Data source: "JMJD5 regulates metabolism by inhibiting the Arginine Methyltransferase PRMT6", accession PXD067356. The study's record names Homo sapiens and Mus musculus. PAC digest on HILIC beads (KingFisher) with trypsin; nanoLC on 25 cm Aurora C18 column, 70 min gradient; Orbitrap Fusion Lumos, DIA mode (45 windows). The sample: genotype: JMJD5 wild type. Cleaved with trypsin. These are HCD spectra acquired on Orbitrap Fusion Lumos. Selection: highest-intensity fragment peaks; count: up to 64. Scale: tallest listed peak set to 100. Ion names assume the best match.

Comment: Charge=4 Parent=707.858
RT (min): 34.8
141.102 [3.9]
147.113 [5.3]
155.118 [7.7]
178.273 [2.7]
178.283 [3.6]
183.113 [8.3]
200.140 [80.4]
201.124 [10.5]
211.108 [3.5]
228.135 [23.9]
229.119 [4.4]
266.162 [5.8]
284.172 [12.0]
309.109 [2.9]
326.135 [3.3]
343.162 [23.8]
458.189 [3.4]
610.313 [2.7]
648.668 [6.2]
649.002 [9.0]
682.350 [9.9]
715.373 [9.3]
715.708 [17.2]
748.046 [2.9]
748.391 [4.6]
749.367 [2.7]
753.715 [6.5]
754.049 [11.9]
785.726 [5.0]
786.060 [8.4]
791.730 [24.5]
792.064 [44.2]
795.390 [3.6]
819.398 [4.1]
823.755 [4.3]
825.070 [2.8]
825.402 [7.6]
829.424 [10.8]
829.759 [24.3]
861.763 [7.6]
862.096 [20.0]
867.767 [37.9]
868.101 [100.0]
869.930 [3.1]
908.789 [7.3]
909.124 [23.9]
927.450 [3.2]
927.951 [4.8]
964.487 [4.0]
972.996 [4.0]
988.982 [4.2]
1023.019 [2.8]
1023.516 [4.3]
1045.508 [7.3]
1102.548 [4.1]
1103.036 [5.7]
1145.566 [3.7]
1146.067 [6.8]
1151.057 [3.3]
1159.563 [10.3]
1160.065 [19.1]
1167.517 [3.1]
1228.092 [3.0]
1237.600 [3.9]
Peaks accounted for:
y1	147.113
y2	284.172
y16^3	648.668
y17^2	1023.019
y17^3	682.350
y18^3	715.373
y19^3	753.715
y20^3	791.730
y21^3	829.424
y22^3	867.767
b2	228.135
b3	343.162
y2-18	266.162
b2-17	211.108
b3-17	326.135
a2	200.140
DIND internal	458.189
y16^3 iso1	649.002
y18^3 iso1	715.708
y19^3 iso1	754.049
y20^3 iso1	792.064
y21^3 iso1	829.759
y22^3 iso1	868.101
y17^2 iso1	1023.516
Match: NIDINDVTPNC[Carbamidomethyl]RVALRNDSYTLHK
Assignment confidence: 90%
Modifications: carbamidomethylation on C11
Chemical formula: C119H194N38O40S
Theoretical neutral mass: 2827.4035 Da
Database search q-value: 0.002
Measured neutral mass: 2827.403 Da